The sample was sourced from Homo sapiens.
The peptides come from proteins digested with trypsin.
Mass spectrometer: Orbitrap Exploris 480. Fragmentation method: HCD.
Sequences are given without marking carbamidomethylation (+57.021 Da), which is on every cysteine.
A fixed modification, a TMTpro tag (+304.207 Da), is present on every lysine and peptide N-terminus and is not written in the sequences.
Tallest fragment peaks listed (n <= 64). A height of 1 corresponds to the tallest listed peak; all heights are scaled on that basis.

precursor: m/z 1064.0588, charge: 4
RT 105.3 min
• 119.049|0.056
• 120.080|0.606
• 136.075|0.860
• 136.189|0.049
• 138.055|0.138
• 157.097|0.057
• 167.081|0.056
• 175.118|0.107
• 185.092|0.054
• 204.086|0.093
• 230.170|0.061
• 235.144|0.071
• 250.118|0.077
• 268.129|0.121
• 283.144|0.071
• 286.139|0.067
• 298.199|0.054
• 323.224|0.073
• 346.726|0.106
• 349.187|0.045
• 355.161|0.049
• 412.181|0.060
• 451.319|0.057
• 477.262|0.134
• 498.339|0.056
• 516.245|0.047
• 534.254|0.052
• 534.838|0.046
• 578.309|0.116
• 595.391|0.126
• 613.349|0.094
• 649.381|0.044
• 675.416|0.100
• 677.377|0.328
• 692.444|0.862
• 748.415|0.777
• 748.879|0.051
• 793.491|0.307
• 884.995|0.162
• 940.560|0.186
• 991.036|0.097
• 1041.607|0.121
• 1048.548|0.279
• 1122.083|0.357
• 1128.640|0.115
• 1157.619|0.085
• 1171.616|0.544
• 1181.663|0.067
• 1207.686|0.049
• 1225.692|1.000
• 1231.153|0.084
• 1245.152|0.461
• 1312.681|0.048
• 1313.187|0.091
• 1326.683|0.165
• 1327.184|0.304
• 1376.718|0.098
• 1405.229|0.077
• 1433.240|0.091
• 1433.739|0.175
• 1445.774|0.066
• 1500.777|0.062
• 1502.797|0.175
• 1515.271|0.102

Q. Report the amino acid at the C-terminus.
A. R, that is, arginine.

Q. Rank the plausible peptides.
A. GDTVAPGAEGLLNLRPDDFVFYVGGYPSTFTPPPLLR
Reliability: 0.99

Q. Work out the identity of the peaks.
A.
  120.080 immonium F
  136.075 immonium Y
  157.097 internal-VG
  167.081 internal-PS-H2O
  175.118 y1+
  185.092 internal-PS
  268.129 internal-PST-H2O
  286.139 internal-PST
  298.199 y5++
  346.726 y6++
  355.161 internal-PGAE
  412.181 internal-PGAEG
  477.262 b2+
  498.339 y4+
  534.254 internal-PSTFT
  578.309 b3+
  595.391 y5+
  613.349 y11++
  649.381 a4+
  675.416 y6-NH3+
  677.377 b4+
  692.444 y6+
  748.415 b5+
  793.491 y7+
  884.995 b15++
  940.560 y8+
  991.036 b17++
  1041.607 y9+
  1048.548 b18++
  1122.083 b19++
  1128.640 y10+
  1171.616 b20++
  1207.686 y11-H2O+
  1225.692 y11+
  1245.152 b21++
  1326.683 b22++
  1327.184 b22++ isotope
  1433.240 b25++
  1433.739 b25++ isotope
  1445.774 y13+
  1502.797 y14+

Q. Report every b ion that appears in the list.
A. b2, b3, b4, b5, b15, b17, b18, b19, b20, b21, b22 and b25.

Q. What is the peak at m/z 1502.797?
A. Ion: y14+. m/z: 1502.797. Corresponds to the last 14 residues (GGYPSTFTPPPLLR), charge 1+.